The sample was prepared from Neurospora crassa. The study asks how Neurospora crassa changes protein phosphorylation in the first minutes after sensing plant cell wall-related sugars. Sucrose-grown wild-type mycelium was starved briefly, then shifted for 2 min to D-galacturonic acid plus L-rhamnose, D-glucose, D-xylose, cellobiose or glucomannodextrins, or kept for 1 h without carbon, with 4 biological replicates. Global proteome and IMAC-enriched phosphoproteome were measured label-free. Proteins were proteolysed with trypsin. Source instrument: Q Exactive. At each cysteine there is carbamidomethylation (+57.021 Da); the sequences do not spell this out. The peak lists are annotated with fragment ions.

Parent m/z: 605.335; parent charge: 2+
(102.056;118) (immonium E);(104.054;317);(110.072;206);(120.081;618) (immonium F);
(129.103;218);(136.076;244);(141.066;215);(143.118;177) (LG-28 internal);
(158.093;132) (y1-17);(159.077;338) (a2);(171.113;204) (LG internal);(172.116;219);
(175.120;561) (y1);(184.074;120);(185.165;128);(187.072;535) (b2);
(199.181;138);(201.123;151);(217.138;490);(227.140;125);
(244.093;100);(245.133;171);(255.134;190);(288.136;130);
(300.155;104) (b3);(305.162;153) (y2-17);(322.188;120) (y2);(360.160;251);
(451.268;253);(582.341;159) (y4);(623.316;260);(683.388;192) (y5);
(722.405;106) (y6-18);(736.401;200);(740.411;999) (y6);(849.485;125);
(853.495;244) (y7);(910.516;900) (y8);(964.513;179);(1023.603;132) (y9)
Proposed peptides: {"GELGLGTFIFR": "99%"}
Matched intensity: 57%
Bonds covered: 8 of 10
Protein: Alpha-tubulin suppressor protein Aats1 (NCU00469, Q7RXX6)
Protein positions: 135-145
Organism: Neurospora crassa
Neutral mass: 1208.655 Da